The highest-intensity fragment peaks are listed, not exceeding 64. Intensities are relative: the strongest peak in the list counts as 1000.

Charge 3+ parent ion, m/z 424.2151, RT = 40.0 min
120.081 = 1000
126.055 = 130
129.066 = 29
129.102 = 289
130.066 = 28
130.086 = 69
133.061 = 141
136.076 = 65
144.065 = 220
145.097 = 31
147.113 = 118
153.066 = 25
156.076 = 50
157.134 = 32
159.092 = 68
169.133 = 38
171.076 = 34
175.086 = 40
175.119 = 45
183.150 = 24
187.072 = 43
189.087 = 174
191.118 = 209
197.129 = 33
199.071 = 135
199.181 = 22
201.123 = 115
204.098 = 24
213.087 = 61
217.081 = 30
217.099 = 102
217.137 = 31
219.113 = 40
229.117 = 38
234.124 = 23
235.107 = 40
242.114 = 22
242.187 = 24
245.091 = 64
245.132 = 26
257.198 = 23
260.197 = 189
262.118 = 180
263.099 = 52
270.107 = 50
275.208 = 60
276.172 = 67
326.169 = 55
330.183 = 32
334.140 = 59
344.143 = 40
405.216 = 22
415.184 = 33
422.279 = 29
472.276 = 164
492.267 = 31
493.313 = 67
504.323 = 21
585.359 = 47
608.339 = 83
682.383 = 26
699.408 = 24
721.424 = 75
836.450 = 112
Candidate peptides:
1. DTAFDLDAFKK (0.99)
Formula: C58H87N13O19 | Theoretical neutral mass: 1269.6241 Da | Precursor mass error: -0.5 ppm | Matched intensity: 47% | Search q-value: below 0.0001 | Residues whose order the peaks leave open: D1-T2
Fragment annotation:
ion	m/z
imm F	120.08
y1-18	129.10
a2	189.09
b2-18	199.07
y1	147.11
y7	836.45
y5	608.34
y6	721.42
y1-17	130.09
y4	493.31
y2	275.21
internal AFD	334.14
b3-18	270.11
internal DLD	344.14
internal DLDA	415.18
y8^2	492.27
b2	217.08
y3	422.28
y2-18	257.20

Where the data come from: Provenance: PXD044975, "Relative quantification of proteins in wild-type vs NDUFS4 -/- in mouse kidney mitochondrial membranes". The sample material stems from Mus musculus. Experimental condition: material: kidney mitochondrial membranes; genotype: wild type; health: healthy; time: age 4-5 weeks. Digestion was done with trypsin. MS/MS on Q Exactive HF, fragmentation by HCD.